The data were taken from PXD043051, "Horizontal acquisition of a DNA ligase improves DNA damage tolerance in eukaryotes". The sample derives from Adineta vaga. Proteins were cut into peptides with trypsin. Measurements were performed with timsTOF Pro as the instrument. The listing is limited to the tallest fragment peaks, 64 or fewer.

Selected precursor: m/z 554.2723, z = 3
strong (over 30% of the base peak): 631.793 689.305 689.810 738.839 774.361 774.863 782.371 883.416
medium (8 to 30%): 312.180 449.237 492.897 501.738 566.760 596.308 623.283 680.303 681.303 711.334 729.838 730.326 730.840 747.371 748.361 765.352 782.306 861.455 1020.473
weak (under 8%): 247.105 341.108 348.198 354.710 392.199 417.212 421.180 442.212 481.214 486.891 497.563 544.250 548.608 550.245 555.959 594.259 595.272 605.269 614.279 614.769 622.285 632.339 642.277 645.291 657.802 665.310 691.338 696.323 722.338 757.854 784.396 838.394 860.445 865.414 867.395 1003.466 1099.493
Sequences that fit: {"IAVN[+0.9840]NQHTADFHHR": "95%"}
Monoisotopic mass: 1659.7866 Da
Matched intensity: 73%
Cleavages seen: 11 of 13
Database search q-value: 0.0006
Protein match: Galectin (XAT740_LOCUS47207, A0A816AIW4)
Location: 103-116
Order taken from the database: N5-Q6, H13-R14
Assigned peaks: {"y(2)": 312.180, "y(3)": 449.237, "y(4)": 596.308, "y(5)": 711.334, "y(6)": 782.371, "y(7)": 883.416, "y(7) 2+": 442.212, "y(8)": 1020.473, "y(10) 2+": 631.793, "y(11) 2+": 689.305, "y(12) 2+": 738.839, "y(12) 3+": 492.897, "y(13) 2+": 774.361, "y(6)-NH3": 765.352, "y(7)-H2O": 865.414, "y(8)-H2O 2+": 501.738, "y(10)-NH3 2+": 623.283, "y(11)-H2O 2+": 680.303, "y(12)-H2O 2+": 729.838, "y(12)-NH3 2+": 730.326, "internal-NQHT": 481.214, "y(11) 2+ 13C": 689.810, "y(13) 2+ 13C": 774.863}